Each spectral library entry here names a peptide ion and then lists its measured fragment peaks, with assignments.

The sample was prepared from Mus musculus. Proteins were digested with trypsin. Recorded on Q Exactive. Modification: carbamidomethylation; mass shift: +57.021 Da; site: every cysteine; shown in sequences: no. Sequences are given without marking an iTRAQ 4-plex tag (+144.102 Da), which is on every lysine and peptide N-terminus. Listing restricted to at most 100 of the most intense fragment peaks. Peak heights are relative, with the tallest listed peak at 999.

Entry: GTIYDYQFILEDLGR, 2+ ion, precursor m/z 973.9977
<pre>
> 101.071 : 101 Q immonium
> 110.071 : 187
> 120.081 : 391 F immonium
> 130.065 : 110
> 133.043 : 79
> 136.076 : 422 Y immonium
> 145.108 : 252 intact tag
> 155.081 : 81
> 158.092 : 120 y1-NH3
> 159.092 : 625
> 167.081 : 63
> 171.113 : 62 int(LG)
> 172.108 : 64
> 174.135 : 124 a1
> 175.119 : 532 y1
> 181.097 : 71
> 183.149 : 129
> 186.112 : 62
> 197.128 : 83
> 201.123 : 110 int(DL-CO)
> 202.130 : 224 b1
> 211.144 : 143
> 212.103 : 77
> 213.086 : 85
> 215.114 : 128 y2-NH3
> 216.098 : 60
> 226.118 : 121
> 228.182 : 67
> 229.118 : 80 int(DL)
> 232.140 : 115 y2
> 242.150 : 66
> 243.133 : 100 int(LE)
> 246.156 : 61
> 251.102 : 61 int(YD-CO)
> 258.193 : 129
> 259.152 : 140
> 261.159 : 69 int(FI)
> 272.139 : 67
> 274.152 : 78
> 275.183 : 303 a2
> 279.097 : 75 int(YD)
> 283.142 : 63
> 285.167 : 189 b2-H2O
> 291.215 : 462
> 292.129 : 192 int(YQ)
> 303.178 : 918 b2
> 313.187 : 63
> 328.197 : 71 y3-NH3
> 342.166 : 97
> 344.241 : 178
> 345.224 : 999 y3
> 358.160 : 116 int(LED)
> 358.213 : 61
> 370.257 : 127
> 372.196 : 88
> 372.236 : 272
> 373.219 : 174
> 388.268 : 519 a3
> 398.253 : 116 b3-H2O
> 404.299 : 95
> 407.155 : 124 int(DYQ)
> 416.262 : 567 b3
> 426.727 : 69
> 439.198 : 69 int(YQF)
> 455.249 : 95
> 460.252 : 254 y4
> 475.300 : 172
> 486.304 : 138
> 501.280 : 69
> 503.258 : 65
> 504.261 : 86
> 520.325 : 88
> 551.331 : 98 a4
> 554.224 : 100 int(DYQF)
> 568.324 : 83
> 579.324 : 151 b4
> 589.295 : 69 y5
> 614.366 : 144
> 676.343 : 87 b5-H2O
> 694.353 : 725 b5
> 702.377 : 205 y6
> 724.293 : 72
> 815.461 : 131 y7
> 831.445 : 120
> 857.418 : 100 b6
> 873.444 : 306 y14++
> 881.598 : 61
> 926.355 : 74
> 958.536 : 104
> 962.532 : 197 y8
> 985.476 : 162 b7
> 986.535 : 302
> 1025.440 : 149
> 1029.569 : 69
> 1090.591 : 126 y9
> 1132.542 : 76 b8
> 1253.653 : 452 y10
> 1368.675 : 190 y11
> 1531.741 : 201 y12
> 1802.897 : 71
</pre>
Match probability: 99%

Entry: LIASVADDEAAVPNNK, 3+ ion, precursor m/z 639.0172
<pre>
> 102.055 : 84 E immonium
> 110.071 : 57
> 120.081 : 39
> 133.043 : 20
> 136.076 : 44
> 145.108 : 192 intact tag
> 163.118 : 23
> 169.133 : 18 int(VP-CO)
> 175.119 : 89
> 185.055 : 21
> 187.071 : 44 int(AD)
> 188.151 : 24
> 197.129 : 20 int(VP)
> 201.087 : 18 int(EA)
> 212.103 : 52 int(PN)
> 216.146 : 39
> 217.082 : 23 int(DE-CO)
> 228.182 : 54
> 230.198 : 47 a1
> 231.061 : 53 int(DD)
> 233.128 : 22
> 245.077 : 143 int(DE)
> 248.153 : 26
> 258.193 : 112 b1
> 276.151 : 30
> 291.215 : 335 y1
> 291.654 : 21
> 300.167 : 36 y4-NH3++
> 302.098 : 118 int(ADD)
> 303.178 : 19
> 305.706 : 25
> 308.680 : 165 y4++
> 314.711 : 20
> 316.114 : 27 int(DEA)
> 326.147 : 18 int(PNN)
> 342.093 : 22 int(DDE-H2O)
> 350.230 : 82
> 360.103 : 70 int(DDE)
> 360.200 : 61
> 371.277 : 100 b2
> 388.231 : 43 y2-NH3
> 390.283 : 51
> 404.299 : 29
> 405.258 : 178 y2
> 406.241 : 19
> 407.742 : 24
> 413.130 : 21
> 420.257 : 18
> 431.139 : 43 int(ADDE)
> 434.230 : 21
> 442.314 : 215 b3
> 445.217 : 28
> 461.320 : 24
> 465.257 : 24
> 474.268 : 66
> 475.228 : 21
> 479.272 : 78
> 485.249 : 21
> 490.749 : 18
> 491.250 : 29
> 502.274 : 72 y3-NH3
> 507.268 : 98
> 511.336 : 186 b4-H2O
> 517.309 : 23
> 519.300 : 193 y3
> 520.773 : 20
> 524.297 : 30
> 525.277 : 37
> 529.280 : 22
> 529.347 : 226 b4
> 529.778 : 27
> 530.271 : 57
> 532.358 : 32
> 558.302 : 32
> 586.405 : 42
> 598.345 : 22 y4-H2O
> 599.328 : 103 y4-NH3
> 600.417 : 18 a5
> 610.405 : 334 b5-H2O
> 614.350 : 47
> 616.353 : 999 y4
> 620.355 : 25
> 628.344 : 33
> 628.415 : 225 b5
> 629.826 : 30
> 699.452 : 189 b6
> 703.412 : 38
> 715.423 : 91 y5
> 786.461 : 38 y6
> 814.480 : 195 b7
> 857.499 : 18 y7
> 928.510 : 18
> 929.507 : 310 b8
> 1000.584 : 73
> 1018.536 : 47
> 1058.549 : 146 b9
> 1129.587 : 54 b10
> 1131.633 : 42
> 1132.534 : 30
> 1200.617 : 28 b11
</pre>
Match probability: 99%